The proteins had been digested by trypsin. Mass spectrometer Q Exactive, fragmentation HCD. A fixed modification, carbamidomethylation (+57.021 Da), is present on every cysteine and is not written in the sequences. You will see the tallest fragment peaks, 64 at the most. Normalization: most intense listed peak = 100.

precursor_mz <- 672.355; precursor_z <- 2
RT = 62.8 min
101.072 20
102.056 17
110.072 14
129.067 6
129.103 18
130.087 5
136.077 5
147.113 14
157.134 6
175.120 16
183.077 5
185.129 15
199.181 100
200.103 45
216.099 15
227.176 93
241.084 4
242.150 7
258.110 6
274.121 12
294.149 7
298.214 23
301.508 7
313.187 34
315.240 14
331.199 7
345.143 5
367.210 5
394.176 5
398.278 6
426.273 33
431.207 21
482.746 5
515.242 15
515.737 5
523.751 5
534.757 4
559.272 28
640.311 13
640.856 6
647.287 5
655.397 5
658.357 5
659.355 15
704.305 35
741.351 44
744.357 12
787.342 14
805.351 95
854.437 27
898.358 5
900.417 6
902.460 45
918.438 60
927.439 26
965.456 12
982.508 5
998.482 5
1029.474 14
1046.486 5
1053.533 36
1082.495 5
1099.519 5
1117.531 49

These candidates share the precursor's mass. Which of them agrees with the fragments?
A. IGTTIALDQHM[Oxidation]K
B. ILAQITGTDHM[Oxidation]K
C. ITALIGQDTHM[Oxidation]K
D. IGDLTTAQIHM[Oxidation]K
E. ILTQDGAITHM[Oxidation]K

Which one? B, ILAQITGTDHM[Oxidation]K. Matched b and y ions stand at 4 for A, 14 for B, 4 for C, 3 for D and 6 for E.

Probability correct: 99%
Fragment assignments: 101.072 is immonium Q | 110.072 is immonium H | 129.103 is y(1)-H2O | 130.087 is y(1)-NH3 | 147.113 is y(1) | 157.134 is LA-CO internal | 185.129 is LA internal | 199.181 is a(2) | 200.103 is AQ internal | 227.176 is b(2) | 242.150 is QI internal | 294.149 is y(2) | 298.214 is b(3) | 313.187 is LAQ internal | 367.210 is y(3)-CH4SO | 394.176 is y(7)-H2O 2+ | 398.278 is a(4) | 426.273 is b(4) | 431.207 is y(3) | 515.242 is y(9)-NH3 2+ | 523.751 is y(9) 2+ | 559.272 is y(10) 2+ | 640.311 is y(6)-CH4SO | 647.287 is y(5) | 704.305 is y(6) | 741.351 is y(7)-CH4SO | 787.342 is y(7)-H2O | 805.351 is y(7) | 854.437 is y(8)-CH4SO | 900.417 is y(8)-H2O | 918.438 is y(8) | 1029.474 is y(9)-NH3 | 1046.486 is y(9) | 1053.533 is y(10)-CH4SO | 1099.519 is y(10)-H2O | 1117.531 is y(10)